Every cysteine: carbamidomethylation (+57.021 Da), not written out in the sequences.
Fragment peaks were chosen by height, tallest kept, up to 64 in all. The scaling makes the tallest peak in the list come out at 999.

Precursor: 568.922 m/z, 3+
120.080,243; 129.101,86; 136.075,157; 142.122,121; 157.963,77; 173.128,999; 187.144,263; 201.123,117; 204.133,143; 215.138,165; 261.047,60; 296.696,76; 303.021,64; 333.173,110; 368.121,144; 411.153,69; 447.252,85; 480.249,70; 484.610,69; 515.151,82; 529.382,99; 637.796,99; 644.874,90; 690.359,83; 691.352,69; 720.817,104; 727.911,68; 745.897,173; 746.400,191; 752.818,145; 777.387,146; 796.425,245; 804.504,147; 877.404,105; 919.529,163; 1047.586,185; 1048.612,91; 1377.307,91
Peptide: SIDDHM[Oxidation]ISYFFEGK, probable, 90%
Calculated monoisotopic mass: 1703.7501 Da | Matched intensity: 47% | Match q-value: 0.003 | Protein: Small Nuclear RNA (snRNA) Associated protein (sna-2, Q94050) | Position in protein: 151-164 | Measured neutral mass: 1703.744 Da
Fragment annotation:
173.128	a2
120.080	Imm-F
136.075	Imm-Y
752.818	y12^2
368.121	internal-DDH
204.133	y2
201.123	b2
333.173	y3
877.404	y7
720.817	y12-CH4SO^2
637.796	y10^2
129.101	y1-H2O
515.151	internal-DDHM[Oxidation]
480.249	y4

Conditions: Organism of origin: Caenorhabditis elegans. The sample: material: embryos; treatment: heat stress (26 °C); extract: GFP-Trap immunoprecipitation. Proteins were digested with trypsin. Run on Orbitrap Exploris 480, fragmented with HCD.